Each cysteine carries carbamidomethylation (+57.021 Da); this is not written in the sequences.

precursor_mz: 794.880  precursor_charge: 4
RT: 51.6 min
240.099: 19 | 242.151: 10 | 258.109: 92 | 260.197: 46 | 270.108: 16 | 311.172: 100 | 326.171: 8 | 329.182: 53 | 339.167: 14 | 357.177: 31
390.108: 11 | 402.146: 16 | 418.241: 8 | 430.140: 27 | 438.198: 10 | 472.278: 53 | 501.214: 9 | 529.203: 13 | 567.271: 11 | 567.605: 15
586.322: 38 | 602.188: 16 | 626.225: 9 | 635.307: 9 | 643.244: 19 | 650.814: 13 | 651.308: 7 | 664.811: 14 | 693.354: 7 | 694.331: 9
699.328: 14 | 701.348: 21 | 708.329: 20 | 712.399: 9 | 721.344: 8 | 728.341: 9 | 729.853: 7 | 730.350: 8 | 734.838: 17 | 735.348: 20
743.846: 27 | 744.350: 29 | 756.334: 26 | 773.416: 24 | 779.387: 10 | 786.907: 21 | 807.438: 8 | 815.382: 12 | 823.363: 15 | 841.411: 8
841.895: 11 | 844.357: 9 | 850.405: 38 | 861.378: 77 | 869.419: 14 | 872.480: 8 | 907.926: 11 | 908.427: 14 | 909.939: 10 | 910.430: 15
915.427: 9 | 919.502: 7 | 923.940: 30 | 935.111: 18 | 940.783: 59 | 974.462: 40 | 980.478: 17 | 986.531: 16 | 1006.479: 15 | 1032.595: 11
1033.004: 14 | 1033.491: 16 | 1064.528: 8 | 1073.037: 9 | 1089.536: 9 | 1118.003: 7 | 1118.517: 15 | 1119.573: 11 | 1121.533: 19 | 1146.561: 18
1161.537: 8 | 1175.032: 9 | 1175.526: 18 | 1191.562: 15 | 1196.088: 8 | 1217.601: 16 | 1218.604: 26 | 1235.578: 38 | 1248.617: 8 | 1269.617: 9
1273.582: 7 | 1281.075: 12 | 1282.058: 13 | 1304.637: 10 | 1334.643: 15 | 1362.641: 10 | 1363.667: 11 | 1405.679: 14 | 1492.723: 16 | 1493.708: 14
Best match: EAGVPDGCVNIIHGQHSAVNFICDNPDIK
Posterior probability: 0.99
Mods: only the fixed ones
Chemical formula: C135H210N40O45S2
Calculated monoisotopic mass: 3175.4815 Da
Matched intensity: 45%
Bond coverage: 22 of 28
Measured neutral mass: 3175.491 Da
Annotation: 260.197 [y2]; 472.278 [y4]; 586.322 [y5]; 701.348 [y6]; 861.378 [y7]; 974.462 [y8]; 1121.533 [y9]; 1235.578 [y10]; 1334.643 [y11]; 1405.679 [y12]; 1492.723 [y13]; 815.382 [y14++]; 907.926 [y16++]; 651.308 [y17+++]; 1033.004 [y18++]; 1089.536 [y19++]; 1146.561 [y20++]; 1196.088 [y21++]; 1304.637 [y23++]; 908.427 [y24+++]; 940.783 [y25+++]; 258.109 [b3]; 357.177 [b4]; 1362.641 [b13]; 844.357 [y7-NH3]; 694.331 [y12-H2O++]; 240.099 [b3-H2O]; 339.167 [b4-H2O]; 329.182 [a4]; 270.108 [internal PDG]; 326.171 [internal PDI]; 390.108 [internal CDN]; 430.140 [internal PDGC]

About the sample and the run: Digestion was done with trypsin. Fragmentation mode: HCD.